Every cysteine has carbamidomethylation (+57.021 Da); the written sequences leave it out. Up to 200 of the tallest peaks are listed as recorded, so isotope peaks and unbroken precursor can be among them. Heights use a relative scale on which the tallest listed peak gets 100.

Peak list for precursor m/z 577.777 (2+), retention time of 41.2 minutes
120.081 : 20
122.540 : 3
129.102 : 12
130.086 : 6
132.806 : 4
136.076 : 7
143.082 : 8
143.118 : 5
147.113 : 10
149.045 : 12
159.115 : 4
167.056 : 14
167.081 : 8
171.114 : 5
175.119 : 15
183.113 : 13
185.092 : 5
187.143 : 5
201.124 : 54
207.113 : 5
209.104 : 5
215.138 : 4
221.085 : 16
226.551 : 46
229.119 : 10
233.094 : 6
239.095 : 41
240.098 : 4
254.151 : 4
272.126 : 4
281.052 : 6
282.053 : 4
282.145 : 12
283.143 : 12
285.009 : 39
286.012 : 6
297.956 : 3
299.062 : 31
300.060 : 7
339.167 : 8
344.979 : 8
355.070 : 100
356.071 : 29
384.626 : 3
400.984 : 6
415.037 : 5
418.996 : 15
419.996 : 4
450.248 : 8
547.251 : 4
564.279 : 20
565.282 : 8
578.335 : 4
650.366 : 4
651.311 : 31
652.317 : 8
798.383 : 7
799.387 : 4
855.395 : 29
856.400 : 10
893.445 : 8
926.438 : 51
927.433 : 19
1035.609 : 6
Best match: EVAGFSPYER, probability 99%
PTMs: none
Formula: C52H75N13O17
Theoretical neutral mass: 1153.5404 Da
Intensity explained: 37%
Backbone bonds with an ion: 6 of 9
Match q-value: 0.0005
Observed mass: 1153.539 Da
Residues whose order the peaks leave open: E1-V2, P7-E9
Identified fragments: 175.119: y1+, 564.279: y4+, 651.311: y5+, 798.383: y6+, 855.395: y7+, 926.438: y8+, 229.119: b2+, 547.251: y4-NH3+, 282.145: b3-H2O+, 339.167: b4-H2O+, 201.124: a2+, 120.081: immonium F, 136.076: immonium Y, 565.282: y4+ isotope, 652.317: y5+ isotope, 799.387: y6+ isotope, 856.400: y7+ isotope, 927.433: y8+ isotope

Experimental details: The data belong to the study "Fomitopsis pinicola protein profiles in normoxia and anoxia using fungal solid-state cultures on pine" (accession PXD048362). Biological source: Fomitopsis pinicola. Proteins were digested with trypsin. Analysis was carried out on Orbitrap Exploris 480.